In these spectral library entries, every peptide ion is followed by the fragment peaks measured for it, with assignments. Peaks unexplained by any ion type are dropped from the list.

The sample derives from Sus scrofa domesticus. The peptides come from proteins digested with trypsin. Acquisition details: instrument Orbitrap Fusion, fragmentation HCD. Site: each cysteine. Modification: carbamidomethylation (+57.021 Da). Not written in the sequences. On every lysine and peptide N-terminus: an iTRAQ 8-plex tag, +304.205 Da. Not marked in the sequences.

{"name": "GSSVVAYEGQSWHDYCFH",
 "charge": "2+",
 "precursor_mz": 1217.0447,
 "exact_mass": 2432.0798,
 "mass": [110.071,136.076,156.077,159.091,253.093,285.134,303.145,324.099,324.144,362.230,416.157,421.265,431.252,449.261,463.174,508.298,518.283,526.205,536.294,576.188,607.370,617.348,626.239,635.361,706.433,723.251,734.431,741.267,805.469,846.914,878.322,895.421,895.918,904.428,940.534,968.535,985.967,1064.401,1065.971,1066.475,1097.576,1151.432,1154.597,1208.548,1282.660,1336.524,1351.673,1369.673,1537.757,1555.773],
 "I": [59,7,84,13,22,11,35,7,6,45,11,12,11,29,28,19,29,14,64,14,44,35,37,88,11,17,100,32,66,11,38,7,10,49,8,24,10,12,6,9,26,11,11,6,15,11,8,11,6,6],
 "annotation": ["immonium H","immonium Y","y1+","immonium W","int(HD)","y2-H2O+","y2+","int(YC)","int(WH)","b1+","int(HDY)","a2+","b2-H2O+","b2+","y3+","a3+","b3-H2O+","int(SWHD)","b3+","int(HDYC)","a4+","b4-H2O+","y4+","b4+","a5+","y5-H2O+","b5+","y5+","b6+","b13++","y6+","b14-H2O++","b14-NH3++","b14++","a7+","b7+","b15++","y7+","b16++","b16++ 13C","b8+","y8+","b9+","precursor-NH3++","b10+","y10+","b11-H2O+","b11+","b12-H2O+","b12+"]}
Confidence: 0.99